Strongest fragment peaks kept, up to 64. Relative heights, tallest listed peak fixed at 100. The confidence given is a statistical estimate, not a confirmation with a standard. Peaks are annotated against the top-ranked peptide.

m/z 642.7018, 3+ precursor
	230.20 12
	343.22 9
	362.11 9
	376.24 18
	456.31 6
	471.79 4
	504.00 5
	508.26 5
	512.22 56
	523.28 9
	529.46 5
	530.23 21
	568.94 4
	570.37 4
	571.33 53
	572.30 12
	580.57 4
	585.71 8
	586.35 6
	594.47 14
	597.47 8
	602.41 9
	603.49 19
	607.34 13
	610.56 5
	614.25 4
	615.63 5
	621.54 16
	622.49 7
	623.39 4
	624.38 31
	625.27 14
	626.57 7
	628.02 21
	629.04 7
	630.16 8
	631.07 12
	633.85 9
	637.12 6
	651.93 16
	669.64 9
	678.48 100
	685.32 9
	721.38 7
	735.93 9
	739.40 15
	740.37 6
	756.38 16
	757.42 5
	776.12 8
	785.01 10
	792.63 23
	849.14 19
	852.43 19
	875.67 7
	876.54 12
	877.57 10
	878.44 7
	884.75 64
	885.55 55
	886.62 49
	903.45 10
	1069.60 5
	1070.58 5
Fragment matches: 343.22 -> b1, 376.24 -> y1, 456.31 -> b2, 512.22 -> y6 2+, 523.28 -> y2, 571.33 -> b3, 572.30 -> b3 isotope, 594.47 -> b8 2+, 607.34 -> y3-NH3, 621.54 -> y8 2+, 624.38 -> y3, 625.27 -> y3 isotope, 651.93 -> b9 2+, 678.48 -> y9 2+, 685.32 -> b4, 721.38 -> y4-H2O, 735.93 -> y10 2+, 739.40 -> y4, 740.37 -> y4 isotope, 756.38 -> b5, 757.42 -> b5 isotope, 776.12 -> b11 2+, 792.63 -> y11 2+, 903.45 -> b6
Proposed peptide: (tmt)-LLDNAFQRDTFK(tmt) (0.99)
Precursor error: +3.1 ppm | Cleavages seen: 10 of 11 | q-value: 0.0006 | Protein match: Keratocan (Kera, O35367) | Species: Mus musculus | Residues whose order the peaks leave open: Q7-R8

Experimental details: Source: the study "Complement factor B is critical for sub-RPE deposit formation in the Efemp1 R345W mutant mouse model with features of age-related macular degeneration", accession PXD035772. organism=Mus musculus. The digest was prepared with trypsin. The instrument was Orbitrap Fusion Lumos, and the fragmentation method was CID. The fragment scans are low resolution (about ±0.5 m/z).